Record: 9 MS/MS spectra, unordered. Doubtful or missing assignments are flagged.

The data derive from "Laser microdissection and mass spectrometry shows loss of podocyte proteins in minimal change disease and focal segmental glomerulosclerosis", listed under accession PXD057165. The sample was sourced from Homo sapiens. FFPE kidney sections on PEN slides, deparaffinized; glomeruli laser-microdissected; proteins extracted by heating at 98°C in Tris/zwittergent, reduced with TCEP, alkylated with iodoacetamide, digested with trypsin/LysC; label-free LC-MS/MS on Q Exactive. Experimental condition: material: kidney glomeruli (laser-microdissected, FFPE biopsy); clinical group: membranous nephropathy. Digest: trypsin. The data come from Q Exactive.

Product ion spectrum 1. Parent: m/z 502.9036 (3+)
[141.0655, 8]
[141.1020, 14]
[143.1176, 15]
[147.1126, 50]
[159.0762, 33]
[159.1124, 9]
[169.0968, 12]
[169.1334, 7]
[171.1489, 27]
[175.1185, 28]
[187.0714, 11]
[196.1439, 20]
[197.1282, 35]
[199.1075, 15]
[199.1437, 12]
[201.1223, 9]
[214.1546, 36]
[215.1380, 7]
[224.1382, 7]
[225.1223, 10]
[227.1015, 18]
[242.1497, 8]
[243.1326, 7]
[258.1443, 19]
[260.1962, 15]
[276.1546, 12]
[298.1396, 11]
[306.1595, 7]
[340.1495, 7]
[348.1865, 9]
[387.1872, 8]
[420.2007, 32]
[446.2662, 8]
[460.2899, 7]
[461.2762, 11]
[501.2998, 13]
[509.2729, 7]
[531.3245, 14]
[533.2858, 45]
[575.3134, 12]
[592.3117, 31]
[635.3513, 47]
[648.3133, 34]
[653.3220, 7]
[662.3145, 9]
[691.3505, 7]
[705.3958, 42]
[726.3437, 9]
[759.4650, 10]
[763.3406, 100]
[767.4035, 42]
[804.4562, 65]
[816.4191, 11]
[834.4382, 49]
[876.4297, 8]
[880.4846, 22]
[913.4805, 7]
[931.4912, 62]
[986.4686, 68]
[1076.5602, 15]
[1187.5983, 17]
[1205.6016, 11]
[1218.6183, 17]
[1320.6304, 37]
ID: DADETK(+14.02)EWIEEK
P(correct): 0.30
Could also be: DADETKE(+14.02)WIEEK (prob. 0.05)
Fragment ions, taking the likeliest candidate: 147.11 y1 | 159.08 a2 | 187.07 b2 | 258.14 y2-H2O | 276.15 y2 | 387.19 y3-H2O | 1076.56 y8 | 1187.60 y9-H2O | 1205.60 y9 | 1320.63 y10

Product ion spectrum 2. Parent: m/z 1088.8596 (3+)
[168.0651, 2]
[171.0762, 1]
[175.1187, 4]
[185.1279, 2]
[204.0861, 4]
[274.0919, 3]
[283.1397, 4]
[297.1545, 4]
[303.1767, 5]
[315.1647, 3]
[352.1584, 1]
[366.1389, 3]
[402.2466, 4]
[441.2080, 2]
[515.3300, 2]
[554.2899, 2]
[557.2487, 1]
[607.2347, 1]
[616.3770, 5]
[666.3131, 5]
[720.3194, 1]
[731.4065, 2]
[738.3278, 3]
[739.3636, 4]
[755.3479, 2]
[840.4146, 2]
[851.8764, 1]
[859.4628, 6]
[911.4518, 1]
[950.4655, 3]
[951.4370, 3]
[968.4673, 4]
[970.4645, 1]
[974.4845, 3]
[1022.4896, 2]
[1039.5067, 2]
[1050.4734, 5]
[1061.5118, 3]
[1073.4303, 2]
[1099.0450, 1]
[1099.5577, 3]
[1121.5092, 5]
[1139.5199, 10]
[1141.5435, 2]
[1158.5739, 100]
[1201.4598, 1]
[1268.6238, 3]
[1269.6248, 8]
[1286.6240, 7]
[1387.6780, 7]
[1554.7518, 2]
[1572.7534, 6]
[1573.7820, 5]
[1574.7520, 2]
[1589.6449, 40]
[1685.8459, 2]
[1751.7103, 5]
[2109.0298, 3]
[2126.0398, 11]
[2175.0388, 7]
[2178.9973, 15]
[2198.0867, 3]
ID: not identified

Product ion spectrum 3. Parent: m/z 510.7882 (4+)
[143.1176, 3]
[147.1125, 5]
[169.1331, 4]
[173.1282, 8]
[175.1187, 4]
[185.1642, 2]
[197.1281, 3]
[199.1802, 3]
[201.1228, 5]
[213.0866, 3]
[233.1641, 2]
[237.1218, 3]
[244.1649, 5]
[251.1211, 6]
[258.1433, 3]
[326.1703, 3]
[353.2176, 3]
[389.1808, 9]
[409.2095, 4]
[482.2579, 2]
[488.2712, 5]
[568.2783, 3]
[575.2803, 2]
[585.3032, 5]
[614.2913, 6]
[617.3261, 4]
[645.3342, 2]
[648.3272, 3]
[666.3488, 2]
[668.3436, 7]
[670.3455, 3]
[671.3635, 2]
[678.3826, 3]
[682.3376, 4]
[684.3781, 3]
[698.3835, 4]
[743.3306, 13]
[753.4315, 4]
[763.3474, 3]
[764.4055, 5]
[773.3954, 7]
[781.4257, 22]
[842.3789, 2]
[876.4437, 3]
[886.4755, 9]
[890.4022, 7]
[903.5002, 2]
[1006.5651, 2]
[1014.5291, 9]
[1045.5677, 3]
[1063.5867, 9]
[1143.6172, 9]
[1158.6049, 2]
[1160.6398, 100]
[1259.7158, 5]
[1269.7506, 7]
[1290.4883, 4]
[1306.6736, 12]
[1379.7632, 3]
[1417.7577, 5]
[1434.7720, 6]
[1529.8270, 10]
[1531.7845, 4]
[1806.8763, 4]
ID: MKPVPDLVPGNFK(+14.02)SQLQK
P(correct): 0.35
Fragment ions: 147.11 y1 | 169.13 internal PV-CO | 197.13 internal PV | 213.09 internal PD | 258.14 y2-NH3 | 326.17 internal PDL | 409.21 internal PVPD | 645.33 internal PGNFK(+14.02)S | 668.34 b6 | 678.38 y12-NH3++ | 753.43 a7 | 764.41 b7-NH3 | 781.43 b7 | 1006.57 y8 | 1045.57 y9-H2O | 1063.59 y9 | 1143.62 y10-NH3 | 1160.64 y10 | 1259.72 y11

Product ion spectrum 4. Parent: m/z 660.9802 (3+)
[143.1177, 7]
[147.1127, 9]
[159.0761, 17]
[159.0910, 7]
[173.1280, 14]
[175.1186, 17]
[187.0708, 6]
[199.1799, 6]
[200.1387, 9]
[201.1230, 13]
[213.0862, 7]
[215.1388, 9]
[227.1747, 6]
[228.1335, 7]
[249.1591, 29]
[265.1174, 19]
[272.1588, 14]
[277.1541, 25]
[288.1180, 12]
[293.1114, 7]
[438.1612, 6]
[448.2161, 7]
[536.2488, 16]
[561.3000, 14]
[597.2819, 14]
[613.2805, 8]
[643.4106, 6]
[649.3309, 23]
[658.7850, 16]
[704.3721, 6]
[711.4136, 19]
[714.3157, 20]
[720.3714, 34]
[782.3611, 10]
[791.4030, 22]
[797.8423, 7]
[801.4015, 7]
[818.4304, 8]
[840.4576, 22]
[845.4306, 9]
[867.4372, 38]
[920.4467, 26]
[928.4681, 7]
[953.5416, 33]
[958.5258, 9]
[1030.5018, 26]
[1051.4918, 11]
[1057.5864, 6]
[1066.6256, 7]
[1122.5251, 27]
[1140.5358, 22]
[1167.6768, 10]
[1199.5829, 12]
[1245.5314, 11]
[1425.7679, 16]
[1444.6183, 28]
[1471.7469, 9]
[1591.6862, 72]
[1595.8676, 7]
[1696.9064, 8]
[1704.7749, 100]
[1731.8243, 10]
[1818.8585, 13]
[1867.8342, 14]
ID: LYIFQASPADAGQYVC(+57.02)R and a sodium ion in place of a proton (+21.982 Da), position not fixed by the fragments
P(correct): 0.90
From protein: Basement membrane-specific heparan sulfate proteoglycan core protein (HSPG2, P98160) | Protein's organism: Homo sapiens
Fragment ions: 175.12 y1 | 249.16 a2 | 277.15 b2 | 448.22 internal GQYV | 597.28 y4 | 658.79 y12++ | 782.36 y6 | 1245.53 y11 | 1444.62 y13 | 1591.69 y14 | 1704.77 y15 | 1867.83 y16

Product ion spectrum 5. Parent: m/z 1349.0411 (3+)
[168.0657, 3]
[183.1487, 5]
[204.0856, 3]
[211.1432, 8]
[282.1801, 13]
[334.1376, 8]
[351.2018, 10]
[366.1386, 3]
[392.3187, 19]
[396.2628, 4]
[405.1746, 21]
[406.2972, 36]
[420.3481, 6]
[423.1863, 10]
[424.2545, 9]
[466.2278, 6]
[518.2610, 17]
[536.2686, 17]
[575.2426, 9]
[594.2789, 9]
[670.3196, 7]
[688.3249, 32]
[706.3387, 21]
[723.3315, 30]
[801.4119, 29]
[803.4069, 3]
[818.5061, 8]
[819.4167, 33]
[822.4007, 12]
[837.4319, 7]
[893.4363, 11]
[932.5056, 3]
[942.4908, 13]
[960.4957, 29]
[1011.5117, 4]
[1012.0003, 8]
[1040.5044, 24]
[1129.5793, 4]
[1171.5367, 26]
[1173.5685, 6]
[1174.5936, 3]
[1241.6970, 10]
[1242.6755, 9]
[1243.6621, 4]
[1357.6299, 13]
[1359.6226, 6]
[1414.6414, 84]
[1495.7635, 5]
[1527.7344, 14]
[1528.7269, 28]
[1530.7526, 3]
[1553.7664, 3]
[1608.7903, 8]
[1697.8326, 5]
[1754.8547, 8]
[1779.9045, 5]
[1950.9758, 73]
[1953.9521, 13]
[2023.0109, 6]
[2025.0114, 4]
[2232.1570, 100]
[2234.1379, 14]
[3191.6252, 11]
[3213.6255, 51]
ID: SYTAISTIP(+15.99)ETVGYSLLPLAPVGGIIGWMFAVEQDGFK selected as M+1
P(correct): 0.85
Could also be: SYTAISTIPETVGYSLLP(+15.99)LAPVGGIIGWMFAVEQDGFK selected as M+1 (prob. 0.05)
PTMs: oxidation on P9 | From protein: Nidogen-1 (NID1, P14543) | Protein's organism: Homo sapiens
Fragment ions, taking the likeliest candidate: 183.15 internal LP-CO | 211.14 internal LP | 282.18 internal PLA | 334.14 b3-H2O | 351.20 y3 | 405.17 b4-H2O | 423.19 b4 | 424.25 internal PVGGI | 466.23 y4 | 518.26 b5-H2O | 536.27 b5 | 594.28 y5 | 670.32 y11-H2O++ | 706.34 b7-H2O | 723.33 y6 | 819.42 b8-H2O | 822.40 y7 | 837.43 b8 | 893.44 y8 | 1011.51 y19++ | 1040.50 y9 | 1171.54 y10 | 1357.63 y11 | 1414.64 y12 | 1527.73 y13 | 1528.73 y13 13C | 1697.83 y15 | 1754.85 y16 | 1950.98 y18 | 2232.16 y21

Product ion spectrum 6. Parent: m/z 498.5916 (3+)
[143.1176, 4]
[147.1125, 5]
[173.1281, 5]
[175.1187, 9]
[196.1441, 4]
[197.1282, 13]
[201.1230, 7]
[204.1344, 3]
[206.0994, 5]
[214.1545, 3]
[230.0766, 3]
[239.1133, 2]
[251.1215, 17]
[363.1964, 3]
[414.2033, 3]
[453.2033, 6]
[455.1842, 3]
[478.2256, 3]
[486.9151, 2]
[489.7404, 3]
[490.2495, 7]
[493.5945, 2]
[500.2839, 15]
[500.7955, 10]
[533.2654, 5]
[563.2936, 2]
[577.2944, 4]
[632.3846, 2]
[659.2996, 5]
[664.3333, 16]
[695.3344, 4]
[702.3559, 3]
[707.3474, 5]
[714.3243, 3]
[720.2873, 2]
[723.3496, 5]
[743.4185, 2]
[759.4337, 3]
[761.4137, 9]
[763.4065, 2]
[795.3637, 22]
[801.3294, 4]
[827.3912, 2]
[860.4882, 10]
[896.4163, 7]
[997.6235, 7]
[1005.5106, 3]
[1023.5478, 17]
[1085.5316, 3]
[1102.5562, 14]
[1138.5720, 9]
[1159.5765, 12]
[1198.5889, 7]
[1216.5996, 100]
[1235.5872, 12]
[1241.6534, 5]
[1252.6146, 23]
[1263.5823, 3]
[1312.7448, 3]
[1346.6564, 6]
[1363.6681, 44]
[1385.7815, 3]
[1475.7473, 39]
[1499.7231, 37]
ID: QINDYVEK(+14.02)GTQGK
P(correct): 0.70
Could also be: QINDYVE(+14.02)KGTQGK (prob. 0.15)
From protein: Alpha-1-antitrypsin (SERPINA1, P01009) | Protein's organism: Homo sapiens
Fragment ions, taking the likeliest candidate: 147.11 y1 | 204.13 y2 | 214.15 a2 | 761.41 y7 | 860.49 y8 | 1023.55 y9 | 1138.57 y10 | 1235.59 y11-NH3 | 1252.61 y11

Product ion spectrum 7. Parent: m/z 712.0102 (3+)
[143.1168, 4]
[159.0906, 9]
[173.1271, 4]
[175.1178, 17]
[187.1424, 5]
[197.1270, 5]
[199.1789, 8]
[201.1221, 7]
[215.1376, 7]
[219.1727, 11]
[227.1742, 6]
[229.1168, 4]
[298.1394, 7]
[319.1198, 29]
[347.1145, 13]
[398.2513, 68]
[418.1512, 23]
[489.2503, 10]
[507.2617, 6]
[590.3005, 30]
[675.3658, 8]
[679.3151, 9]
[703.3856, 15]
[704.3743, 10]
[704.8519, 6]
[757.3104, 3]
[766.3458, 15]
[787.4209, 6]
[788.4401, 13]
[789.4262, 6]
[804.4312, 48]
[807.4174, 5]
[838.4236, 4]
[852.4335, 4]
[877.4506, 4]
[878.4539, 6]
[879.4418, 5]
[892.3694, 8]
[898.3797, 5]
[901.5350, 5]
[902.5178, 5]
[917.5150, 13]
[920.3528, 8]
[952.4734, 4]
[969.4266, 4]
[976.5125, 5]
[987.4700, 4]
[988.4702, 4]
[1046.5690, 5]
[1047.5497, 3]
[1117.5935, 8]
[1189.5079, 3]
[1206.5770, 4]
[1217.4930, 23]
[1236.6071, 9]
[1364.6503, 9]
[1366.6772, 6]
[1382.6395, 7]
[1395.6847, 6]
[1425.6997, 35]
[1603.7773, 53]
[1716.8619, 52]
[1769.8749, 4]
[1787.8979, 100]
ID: unidentified

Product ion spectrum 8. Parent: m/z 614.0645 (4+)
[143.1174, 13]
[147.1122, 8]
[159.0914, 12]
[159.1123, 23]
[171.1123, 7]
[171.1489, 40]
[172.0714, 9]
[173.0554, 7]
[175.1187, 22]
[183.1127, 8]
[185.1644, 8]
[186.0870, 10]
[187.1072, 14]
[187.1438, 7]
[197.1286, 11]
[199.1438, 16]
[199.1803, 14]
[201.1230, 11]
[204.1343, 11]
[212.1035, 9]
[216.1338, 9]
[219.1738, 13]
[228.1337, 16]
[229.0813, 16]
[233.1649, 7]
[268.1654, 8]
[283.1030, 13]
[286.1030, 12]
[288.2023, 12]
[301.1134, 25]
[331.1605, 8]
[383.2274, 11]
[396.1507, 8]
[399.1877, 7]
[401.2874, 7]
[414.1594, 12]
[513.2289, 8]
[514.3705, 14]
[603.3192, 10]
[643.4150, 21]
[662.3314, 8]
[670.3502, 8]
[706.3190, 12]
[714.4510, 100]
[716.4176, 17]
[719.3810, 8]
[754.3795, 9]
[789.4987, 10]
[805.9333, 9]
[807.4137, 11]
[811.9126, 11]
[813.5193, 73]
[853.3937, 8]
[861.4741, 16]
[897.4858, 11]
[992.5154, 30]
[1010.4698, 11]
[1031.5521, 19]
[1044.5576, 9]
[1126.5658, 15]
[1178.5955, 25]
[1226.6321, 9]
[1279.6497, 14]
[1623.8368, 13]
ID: EVFIQTLDDLTWMDAETK(+14.02)KR
P(correct): 0.15
Could also be: EVFIQTLDDLTWMDAETKK(+14.02)R (prob. 0.15)
Fragment ions, taking the likeliest candidate: 159.09 W immonium | 175.12 y1 | 201.12 a2 | 754.38 y12++ | 861.47 y7 | 992.52 y8 | 1178.60 y9 | 1279.65 y10

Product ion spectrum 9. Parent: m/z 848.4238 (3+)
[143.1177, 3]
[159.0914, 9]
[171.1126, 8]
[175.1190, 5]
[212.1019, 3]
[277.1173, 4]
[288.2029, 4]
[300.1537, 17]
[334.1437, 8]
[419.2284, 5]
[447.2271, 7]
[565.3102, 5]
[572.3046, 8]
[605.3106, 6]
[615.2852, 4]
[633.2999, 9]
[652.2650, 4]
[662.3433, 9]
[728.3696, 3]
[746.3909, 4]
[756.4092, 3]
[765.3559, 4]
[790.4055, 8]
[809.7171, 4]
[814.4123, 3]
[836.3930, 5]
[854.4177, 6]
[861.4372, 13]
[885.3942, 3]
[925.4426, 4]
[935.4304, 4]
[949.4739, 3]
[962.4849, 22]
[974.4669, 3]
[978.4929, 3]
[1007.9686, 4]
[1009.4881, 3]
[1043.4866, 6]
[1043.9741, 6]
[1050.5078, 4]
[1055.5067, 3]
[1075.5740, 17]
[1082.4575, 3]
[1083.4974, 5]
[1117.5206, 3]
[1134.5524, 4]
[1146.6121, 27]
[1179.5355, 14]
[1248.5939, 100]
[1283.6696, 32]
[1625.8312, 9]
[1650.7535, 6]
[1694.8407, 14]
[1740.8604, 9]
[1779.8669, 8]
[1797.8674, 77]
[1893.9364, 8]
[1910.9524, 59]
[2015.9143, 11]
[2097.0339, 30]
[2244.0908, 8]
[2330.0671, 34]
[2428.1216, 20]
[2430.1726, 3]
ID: LGEFWLGN(+0.98)DNIHALTAQGTSELR
P(correct): 0.85
Could also be: LGEFWLGNDN(+0.98)IHALTAQGTSELR (prob. 0.10)
PTMs: deamidation on N8 | Precursor mass error: +1.7 ppm | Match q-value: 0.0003 | From protein: Ficolin-2 (FCN2, Q15485) | Protein's organism: Homo sapiens
Fragment ions, taking the likeliest candidate: 143.12 a2 | 159.09 W immonium | 171.11 b2 | 175.12 y1 | 277.12 internal EF | 288.20 y2 | 300.15 b3 | 419.23 a4 | 447.23 b4 | 605.31 a5 | 615.29 b5-H2O | 633.30 b5 | 662.34 y6 | 728.37 b6-H2O | 746.39 b6 | 790.41 y7 | 861.44 y8 | 962.48 y9 | 1055.51 b20-NH3++ | 1075.57 y10 | 1146.61 y11 | 1283.67 y12 | 1625.83 y15 | 1740.86 y16 | 1779.87 y17-H2O | 1797.87 y17 | 1893.94 y18-NH3 | 1910.95 y18 | 2097.03 y19 | 2244.09 y20 | 2430.17 y22